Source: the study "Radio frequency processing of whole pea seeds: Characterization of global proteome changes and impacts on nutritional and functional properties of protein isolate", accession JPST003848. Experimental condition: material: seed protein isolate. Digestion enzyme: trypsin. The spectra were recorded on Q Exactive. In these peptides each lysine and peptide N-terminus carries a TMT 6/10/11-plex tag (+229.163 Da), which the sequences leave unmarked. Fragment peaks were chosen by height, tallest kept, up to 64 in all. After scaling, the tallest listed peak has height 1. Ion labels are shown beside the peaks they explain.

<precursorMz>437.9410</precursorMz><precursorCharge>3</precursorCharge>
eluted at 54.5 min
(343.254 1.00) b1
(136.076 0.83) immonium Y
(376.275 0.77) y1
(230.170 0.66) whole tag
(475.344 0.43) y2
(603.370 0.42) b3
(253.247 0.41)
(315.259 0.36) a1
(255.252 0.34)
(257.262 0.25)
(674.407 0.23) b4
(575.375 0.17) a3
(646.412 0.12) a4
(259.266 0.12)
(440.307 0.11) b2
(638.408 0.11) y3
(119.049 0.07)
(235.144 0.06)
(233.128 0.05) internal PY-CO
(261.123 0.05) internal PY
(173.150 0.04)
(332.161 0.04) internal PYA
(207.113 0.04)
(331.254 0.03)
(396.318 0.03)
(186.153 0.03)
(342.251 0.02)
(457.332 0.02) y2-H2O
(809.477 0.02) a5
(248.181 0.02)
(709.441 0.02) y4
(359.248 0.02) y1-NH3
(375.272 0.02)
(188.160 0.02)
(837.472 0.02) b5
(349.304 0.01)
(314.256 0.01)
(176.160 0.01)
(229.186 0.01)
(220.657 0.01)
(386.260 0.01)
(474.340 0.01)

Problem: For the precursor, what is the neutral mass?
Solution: 1310.801 Da = 3 × (m/z − 1.00728).

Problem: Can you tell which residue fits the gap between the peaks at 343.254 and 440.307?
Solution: The residue matching the gap of 97.053 is proline (P), residue mass 97.053.

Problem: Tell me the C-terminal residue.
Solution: Lysine (K)

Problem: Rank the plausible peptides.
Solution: IPYAYVK - very high, 99%

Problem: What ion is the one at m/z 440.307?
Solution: The annotation at m/z 440.307 is b2, which stands for the first 2 residues (IP), charge 1+.

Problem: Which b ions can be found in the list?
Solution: b1, b2, b3, b4 and b5.